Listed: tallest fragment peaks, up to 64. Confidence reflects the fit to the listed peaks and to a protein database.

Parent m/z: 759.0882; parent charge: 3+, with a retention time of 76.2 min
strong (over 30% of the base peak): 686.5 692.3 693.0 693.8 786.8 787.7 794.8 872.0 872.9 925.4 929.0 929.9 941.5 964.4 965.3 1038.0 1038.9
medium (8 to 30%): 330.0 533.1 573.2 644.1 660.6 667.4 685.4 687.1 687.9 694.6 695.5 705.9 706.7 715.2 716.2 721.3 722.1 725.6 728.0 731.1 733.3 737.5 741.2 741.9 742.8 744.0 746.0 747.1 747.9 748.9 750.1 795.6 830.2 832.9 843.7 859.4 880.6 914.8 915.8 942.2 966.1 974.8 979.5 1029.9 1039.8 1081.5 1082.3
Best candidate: LSFANGLWVDQTLPLKPTFK (confidence 99%)
PTMs: none; Formula: C109H167N25O28; Theoretical neutral mass: 2274.2412 Da; Intensity explained: 33%; Cleavages seen: 9 of 19; Measured neutral mass: 2274.243 Da; Order taken from the database: W8-P14, L15-P17, T18-K20
Fragment matches: 533.1 b5 | 733.3 y6 | 786.8 y13^2 | 843.7 y14^2 | 872.0 y15^2 | 929.0 y16^2 | 941.5 b17^2 | 964.4 y17^2 | 1038.0 y18^2 | 1081.5 y19^2

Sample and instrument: Protease for the digest: trypsin. Which fragmentation method? CID. The fragment scans are low resolution (about ±0.5 m/z).